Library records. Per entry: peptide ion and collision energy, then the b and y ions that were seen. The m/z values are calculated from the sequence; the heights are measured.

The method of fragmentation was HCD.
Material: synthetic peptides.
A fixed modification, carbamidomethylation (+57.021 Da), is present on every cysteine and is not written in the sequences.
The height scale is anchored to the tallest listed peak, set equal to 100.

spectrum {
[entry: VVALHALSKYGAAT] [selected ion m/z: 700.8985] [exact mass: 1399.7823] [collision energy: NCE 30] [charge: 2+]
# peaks
120.066 (I=8) (y1);
191.103 (I=13) (y2);
199.144 (I=49) (b2);
262.140 (I=2) (y3);
270.181 (I=100) (b3);
319.161 (I=3) (y4);
383.265 (I=14) (b4);
441.240 (I=1) (y9++);
460.290 (I=1) (b9++);
482.225 (I=10) (y5);
509.769 (I=92) (y10++);
520.324 (I=45) (b5);
541.821 (I=4) (b10++);
566.311 (I=21) (y11++);
570.332 (I=8) (b11++);
591.361 (I=49) (b6);
601.830 (I=44) (y12++);
605.851 (I=19) (b12++);
610.320 (I=15) (y6);
641.369 (I=36) (b13++);
651.364 (I=14) (y13++);
697.352 (I=33) (y7);
704.445 (I=38) (b7);
791.477 (I=18) (b8);
810.436 (I=40) (y8);
881.473 (I=59) (y9);
919.572 (I=9) (b9);
1018.532 (I=57) (y10);
1082.636 (I=4) (b10);
1131.616 (I=6) (y11);
1139.657 (I=4) (b11);
1202.653 (I=10) (y12);
1210.694 (I=4) (b12);
1281.731 (I=2) (b13)
}

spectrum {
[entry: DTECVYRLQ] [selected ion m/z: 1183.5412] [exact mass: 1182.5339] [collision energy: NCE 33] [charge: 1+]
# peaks
147.076 (I=4) (y1);
217.082 (I=5) (b2);
260.160 (I=13) (y2);
346.124 (I=12) (b3);
416.262 (I=4) (y3);
506.155 (I=32) (b4);
605.224 (I=23) (b5);
678.393 (I=7) (y5);
768.287 (I=8) (b6);
838.424 (I=39) (y6);
924.388 (I=51) (b7);
967.467 (I=5) (y7);
1037.472 (I=20) (b8);
1068.514 (I=100) (y8)
}

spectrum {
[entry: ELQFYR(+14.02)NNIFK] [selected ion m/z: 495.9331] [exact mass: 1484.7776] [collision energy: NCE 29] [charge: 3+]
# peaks
147.113 (I=14) (y1);
243.134 (I=3) (b2);
294.181 (I=22) (y2);
403.238 (I=12) (y6++);
407.265 (I=2) (y3);
484.769 (I=43) (y7++);
558.303 (I=100) (y8++);
622.333 (I=60) (y9++);
635.351 (I=3) (y5);
678.875 (I=6) (y10++)
}

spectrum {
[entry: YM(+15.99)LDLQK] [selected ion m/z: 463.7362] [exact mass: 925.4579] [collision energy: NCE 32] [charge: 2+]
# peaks
147.113 (I=37) (y1);
275.171 (I=31) (y2);
311.106 (I=40) (b2);
388.255 (I=42) (y3);
503.282 (I=38) (y4);
539.217 (I=23) (b4);
616.366 (I=100) (y5);
763.402 (I=51) (y6)
}

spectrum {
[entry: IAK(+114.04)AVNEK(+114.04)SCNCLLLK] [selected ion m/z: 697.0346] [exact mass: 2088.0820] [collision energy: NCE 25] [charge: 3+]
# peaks
147.113 (I=28) (y1);
185.128 (I=28) (b2);
260.197 (I=26) (y2);
373.281 (I=12) (y3);
427.266 (I=38) (b3);
498.303 (I=11) (b4);
541.801 (I=15) (b8++);
585.317 (I=9) (b9++);
597.372 (I=19) (b5);
625.323 (I=29) (y9++);
646.396 (I=11) (y5);
665.333 (I=19) (b10++);
689.844 (I=15) (y10++);
746.866 (I=26) (y11++);
760.439 (I=23) (y6);
796.400 (I=28) (y12++);
831.919 (I=73) (y13++);
840.457 (I=12) (b7);
858.911 (I=9) (b13++);
915.453 (I=17) (b14++);
920.469 (I=34) (y7);
952.988 (I=100) (y14++);
971.995 (I=16) (b15++);
988.506 (I=59) (y15++);
1007.501 (I=70) (y8)
}

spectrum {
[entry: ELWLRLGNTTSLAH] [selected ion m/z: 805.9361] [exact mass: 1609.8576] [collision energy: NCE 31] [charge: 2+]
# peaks
156.077 (I=100) (y1);
227.114 (I=40) (y2);
243.134 (I=3) (b2);
340.198 (I=6) (y3);
427.230 (I=6) (y4);
429.213 (I=4) (b3);
528.278 (I=3) (y5);
542.297 (I=3) (b4);
591.833 (I=1) (y11++);
629.325 (I=1) (y6);
636.341 (I=1) (b11++);
684.873 (I=5) (y12++);
698.398 (I=4) (b5);
741.415 (I=3) (y13++);
800.390 (I=3) (y8);
811.482 (I=2) (b6);
868.504 (I=2) (b7);
913.474 (I=2) (y9);
982.547 (I=3) (b8);
1069.575 (I=2) (y10);
1083.595 (I=2) (b9);
1182.659 (I=1) (y11);
1184.642 (I=3) (b10);
1271.674 (I=10) (b11);
1368.738 (I=2) (y12);
1384.758 (I=16) (b12);
1455.795 (I=39) (b13)
}

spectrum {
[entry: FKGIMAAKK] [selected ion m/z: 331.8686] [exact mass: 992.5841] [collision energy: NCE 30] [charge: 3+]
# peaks
147.113 (I=48) (y1);
173.626 (I=3) (y3++);
209.145 (I=8) (y4++);
274.665 (I=8) (y5++);
275.208 (I=42) (y2);
276.171 (I=18) (b2);
331.207 (I=4) (y6++);
333.192 (I=12) (b3);
346.245 (I=39) (y3);
359.718 (I=7) (y7++);
417.282 (I=100) (y4);
423.765 (I=11) (y8++);
446.276 (I=20) (b4);
548.323 (I=51) (y5);
577.317 (I=5) (b5);
718.428 (I=14) (y7)
}

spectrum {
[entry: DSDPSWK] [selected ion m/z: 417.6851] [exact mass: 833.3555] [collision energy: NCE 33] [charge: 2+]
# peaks
147.113 (I=15) (y1);
203.066 (I=21) (b2);
259.142 (I=19) (y4++);
318.093 (I=2) (b3);
333.192 (I=24) (y2);
420.224 (I=23) (y3);
517.277 (I=100) (y4);
632.304 (I=12) (y5);
719.336 (I=3) (y6)
}

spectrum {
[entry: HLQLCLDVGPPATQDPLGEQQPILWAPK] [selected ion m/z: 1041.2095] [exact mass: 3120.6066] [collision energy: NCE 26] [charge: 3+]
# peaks
147.113 (I=10) (y1);
244.166 (I=66) (y2);
251.150 (I=7) (b2);
315.203 (I=79) (y3);
379.209 (I=10) (b3);
492.293 (I=7) (b4);
501.282 (I=31) (y4);
518.766 (I=3) (b9++);
614.366 (I=24) (y5);
615.819 (I=7) (b11++);
652.324 (I=10) (b5);
738.914 (I=72) (y13++);
765.408 (I=24) (b6);
824.503 (I=55) (y7);
880.435 (I=38) (b7);
979.503 (I=100) (b8);
1036.524 (I=97) (b9);
1043.552 (I=34) (y19++);
1072.063 (I=24) (y20++);
1080.620 (I=24) (y9);
1133.577 (I=7) (b10);
1209.663 (I=7) (y10);
1266.684 (I=41) (y11);
1301.667 (I=24) (b12);
1402.715 (I=10) (b13);
1476.821 (I=45) (y13);
1530.773 (I=14) (b14);
1591.848 (I=17) (y14);
1645.800 (I=31) (b15)
}

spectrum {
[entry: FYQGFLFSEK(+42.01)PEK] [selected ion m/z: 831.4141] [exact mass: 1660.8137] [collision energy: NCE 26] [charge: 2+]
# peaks
147.113 (I=6) (y1);
276.155 (I=2) (y2);
311.139 (I=27) (b2);
373.208 (I=59) (y3);
439.198 (I=20) (b3);
496.219 (I=15) (b4);
543.314 (I=24) (y4);
643.287 (I=12) (b5);
672.356 (I=12) (y5);
676.348 (I=21) (y11++);
756.372 (I=10) (b6);
757.880 (I=8) (y12++);
759.388 (I=63) (y6);
903.440 (I=5) (b7);
906.457 (I=90) (y7);
990.472 (I=2) (b8);
1019.541 (I=79) (y8);
1119.515 (I=1) (b9);
1166.609 (I=27) (y9);
1223.631 (I=100) (y10);
1289.620 (I=5) (b10);
1351.689 (I=29) (y11)
}

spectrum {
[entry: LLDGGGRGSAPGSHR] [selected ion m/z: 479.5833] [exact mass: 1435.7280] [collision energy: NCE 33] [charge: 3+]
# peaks
175.119 (I=7) (y1);
227.175 (I=6) (b2);
277.146 (I=2) (y5++);
456.231 (I=2) (y4);
519.770 (I=2) (b12++);
548.274 (I=45) (y12++);
553.284 (I=5) (y5);
605.787 (I=100) (y13++);
662.329 (I=31) (y14++);
768.375 (I=3) (y8)
}

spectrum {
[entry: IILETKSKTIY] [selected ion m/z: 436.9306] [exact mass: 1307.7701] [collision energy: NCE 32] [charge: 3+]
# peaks
182.081 (I=100) (y1);
227.175 (I=83) (b2);
295.165 (I=22) (y2);
340.259 (I=3) (b3);
370.221 (I=4) (y6++);
396.213 (I=3) (y3);
420.745 (I=39) (y7++);
485.266 (I=18) (y8++);
507.813 (I=7) (b9++);
524.308 (I=11) (y4);
541.808 (I=93) (y9++);
598.350 (I=37) (y10++);
611.340 (I=26) (y5);
739.435 (I=15) (y6);
840.483 (I=34) (y7);
969.525 (I=22) (y8);
1014.619 (I=3) (b9);
1082.609 (I=4) (y9)
}

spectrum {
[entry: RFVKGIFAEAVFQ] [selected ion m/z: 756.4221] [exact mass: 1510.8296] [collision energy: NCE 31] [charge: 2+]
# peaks
147.076 (I=53) (y1);
294.145 (I=100) (y2);
403.245 (I=17) (b3);
460.279 (I=6) (b8++);
524.801 (I=18) (b9++);
531.340 (I=12) (b4);
560.319 (I=62) (b10++);
609.853 (I=28) (b11++);
683.388 (I=5) (b12++);
701.446 (I=18) (b6);
848.514 (I=11) (b7);
919.551 (I=12) (b8);
1048.594 (I=15) (b9);
1119.631 (I=23) (b10);
1218.699 (I=54) (b11);
1365.768 (I=13) (b12)
}